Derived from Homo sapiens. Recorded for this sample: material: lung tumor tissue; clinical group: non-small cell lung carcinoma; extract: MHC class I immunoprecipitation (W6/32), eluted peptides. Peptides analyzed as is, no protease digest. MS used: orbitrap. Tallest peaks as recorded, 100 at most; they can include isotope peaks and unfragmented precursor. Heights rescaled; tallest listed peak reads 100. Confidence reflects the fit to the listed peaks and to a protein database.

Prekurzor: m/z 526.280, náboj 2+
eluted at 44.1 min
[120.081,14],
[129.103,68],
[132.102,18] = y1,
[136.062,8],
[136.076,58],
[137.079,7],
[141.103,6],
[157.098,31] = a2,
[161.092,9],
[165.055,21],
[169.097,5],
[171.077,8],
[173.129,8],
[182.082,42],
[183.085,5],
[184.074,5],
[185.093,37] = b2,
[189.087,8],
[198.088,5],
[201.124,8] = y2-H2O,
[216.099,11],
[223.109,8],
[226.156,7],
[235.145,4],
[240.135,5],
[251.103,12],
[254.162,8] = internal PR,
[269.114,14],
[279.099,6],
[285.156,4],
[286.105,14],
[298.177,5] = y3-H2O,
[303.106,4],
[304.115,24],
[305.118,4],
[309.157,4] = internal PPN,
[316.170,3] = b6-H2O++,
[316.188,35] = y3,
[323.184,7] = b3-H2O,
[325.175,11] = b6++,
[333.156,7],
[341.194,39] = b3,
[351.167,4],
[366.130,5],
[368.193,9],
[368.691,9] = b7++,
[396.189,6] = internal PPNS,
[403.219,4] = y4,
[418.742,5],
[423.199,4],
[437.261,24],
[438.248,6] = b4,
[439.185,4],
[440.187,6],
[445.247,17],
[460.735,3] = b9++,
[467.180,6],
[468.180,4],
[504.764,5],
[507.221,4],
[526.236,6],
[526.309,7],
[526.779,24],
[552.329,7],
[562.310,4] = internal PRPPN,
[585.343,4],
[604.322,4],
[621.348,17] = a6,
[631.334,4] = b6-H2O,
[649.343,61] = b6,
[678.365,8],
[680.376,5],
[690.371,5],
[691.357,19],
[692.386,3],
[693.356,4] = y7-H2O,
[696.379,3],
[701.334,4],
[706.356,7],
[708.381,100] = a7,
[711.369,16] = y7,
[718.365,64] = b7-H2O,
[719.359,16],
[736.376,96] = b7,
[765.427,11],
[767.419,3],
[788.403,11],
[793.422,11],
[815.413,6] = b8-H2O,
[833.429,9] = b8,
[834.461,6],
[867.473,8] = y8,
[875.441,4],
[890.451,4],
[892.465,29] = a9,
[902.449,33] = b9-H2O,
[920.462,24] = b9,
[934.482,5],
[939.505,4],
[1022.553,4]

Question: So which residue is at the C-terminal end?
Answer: Leucine or isoleucine, L/I.

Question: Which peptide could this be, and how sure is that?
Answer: SPRPPNSPSI
Conf.: 99%

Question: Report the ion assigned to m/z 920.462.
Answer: Peak at m/z 920.462, assigned b9: the first 9 residues (SPRPPNSPS), charge 1+.